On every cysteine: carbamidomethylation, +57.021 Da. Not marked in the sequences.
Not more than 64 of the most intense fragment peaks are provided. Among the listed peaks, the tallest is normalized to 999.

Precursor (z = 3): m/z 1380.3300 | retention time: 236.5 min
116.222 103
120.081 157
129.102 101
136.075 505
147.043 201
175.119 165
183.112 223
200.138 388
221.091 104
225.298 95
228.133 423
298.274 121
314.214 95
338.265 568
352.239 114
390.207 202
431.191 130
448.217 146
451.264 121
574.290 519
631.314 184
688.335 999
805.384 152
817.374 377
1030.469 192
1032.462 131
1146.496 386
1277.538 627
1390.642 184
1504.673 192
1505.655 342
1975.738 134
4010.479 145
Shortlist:
1) QVYGLNFASKEEATTFSNAMLFALNIMNSQEGGPSSQR via the M+1 peak	70%
2) QVYGLN[+0.9840]FASKEEATTFSNAMLFALNIMNSQEGGPSSQR	10%
3) QVYGLNFASKEEATTFSN[+0.9840]AMLFALNIMNSQEGGPSSQR	5%
Protein match: Ena/VASP-like protein (EVL, Q9UI08) | Position in protein: 86-123 | Protein's organism: Homo sapiens | Precursor neutral mass: 4137.968 Da (M+1 peak)
Assignments, taking the likeliest candidate: 120.081: immonium F, 136.075: immonium Y, 175.119: y1, 200.138: a2, 221.091: internal YG, 228.133: b2, 390.207: y3, 431.191: b4-NH3, 448.217: b4, 574.290: y5, 631.314: y6, 688.335: y7, 805.384: b7-NH3, 817.374: y8, 1032.462: y10, 1146.496: y11, 1277.538: y12, 1390.642: y13, 1504.673: y14

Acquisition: The sample was obtained from Homo sapiens. Sample details: material: peripheral blood mononuclear cells; treatment: inflammatory stimulation plus dexamethasone; extract: nuclear proteins; method: Q Exactive LC-MS/MS. The proteins had been digested by trypsin. How were the ions fragmented? By HCD.